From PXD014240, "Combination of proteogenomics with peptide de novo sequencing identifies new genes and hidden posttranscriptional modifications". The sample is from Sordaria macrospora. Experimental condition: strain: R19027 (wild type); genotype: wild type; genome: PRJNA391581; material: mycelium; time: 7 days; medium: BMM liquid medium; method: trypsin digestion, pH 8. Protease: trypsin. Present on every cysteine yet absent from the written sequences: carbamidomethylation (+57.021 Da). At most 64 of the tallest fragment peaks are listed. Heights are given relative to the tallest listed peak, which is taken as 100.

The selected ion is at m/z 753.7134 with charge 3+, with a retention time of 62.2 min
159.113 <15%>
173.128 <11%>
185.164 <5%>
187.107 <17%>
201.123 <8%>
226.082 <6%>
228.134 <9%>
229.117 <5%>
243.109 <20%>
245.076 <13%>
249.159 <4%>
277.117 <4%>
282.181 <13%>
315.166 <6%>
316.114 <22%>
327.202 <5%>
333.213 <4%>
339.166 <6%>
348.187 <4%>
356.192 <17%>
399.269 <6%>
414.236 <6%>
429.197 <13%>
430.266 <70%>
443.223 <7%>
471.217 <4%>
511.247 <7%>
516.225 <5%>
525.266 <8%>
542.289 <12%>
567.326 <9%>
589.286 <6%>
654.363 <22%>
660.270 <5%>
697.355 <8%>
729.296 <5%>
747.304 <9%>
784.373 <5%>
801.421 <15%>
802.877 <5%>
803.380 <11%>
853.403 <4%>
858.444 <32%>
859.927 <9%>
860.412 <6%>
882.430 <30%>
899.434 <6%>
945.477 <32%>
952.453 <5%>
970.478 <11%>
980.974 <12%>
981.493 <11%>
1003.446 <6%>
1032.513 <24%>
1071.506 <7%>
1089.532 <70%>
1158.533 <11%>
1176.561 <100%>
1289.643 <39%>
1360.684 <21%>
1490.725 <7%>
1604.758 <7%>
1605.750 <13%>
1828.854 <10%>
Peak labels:
| m/z | ion |
|---|---|
| 333.213 | y(3) |
| 430.266 | y(4) |
| 567.326 | y(5) |
| 654.363 | y(6) |
| 801.421 | y(7) |
| 858.444 | y(8) |
| 945.477 | y(9) |
| 1032.513 | y(10) |
| 1089.532 | y(11) |
| 1176.561 | y(12) |
| 1289.643 | y(13) |
| 1360.684 | y(14) |
| 1604.758 | y(16) |
| 802.877 | y(16)^2 |
| 187.107 | b(2) |
| 414.236 | b(4) |
| 542.289 | b(5) |
| 899.434 | b(8) |
| 970.478 | b(9) |
| 1605.750 | b(16) |
| 1071.506 | y(11)-H2O |
| 1158.533 | y(12)-H2O |
| 1828.854 | y(18)-NH3 |
| 282.181 | b(3)-H2O |
| 525.266 | b(5)-NH3 |
| 882.430 | b(8)-NH3 |
| 159.113 | a(2) |
| 173.128 | SL-CO internal |
| 201.123 | SL internal |
| 228.134 | LN internal |
| 229.117 | ID internal |
| 243.109 | NQ internal |
| 245.076 | DE internal |
| 315.166 | SLN internal |
| 316.114 | DEA internal |
| 356.192 | LNQ internal |
| 429.197 | IDEA internal |
| 443.223 | SLNQ internal |
| 471.217 | NQID internal |
Call: VSLNQIDEALSGSSGFSHPSVK
Est. probability: 0.99
Formula: C97H155N27O35; Precursor mass error: +0.2 ppm; Intensity explained: 82%; Bonds covered: 16 of 21; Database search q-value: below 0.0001; From protein: RNB domain-containing protein (SMACR_07544, A0A8S8ZWR5); Taxon: Sordaria macrospora; Neutral mass: 2258.118 Da; Residues whose order the peaks leave open: V1-S2, L3-N4, D7-E8, S20-K22
Probably co-isolated: IVNISSVSSSTGFVGQSVYGGSK, charge 3, m/z 754.05; its peaks: b(3) 327.202, y(4) 348.187, y(5) 511.247, y(7) 697.355, y(10) 981.493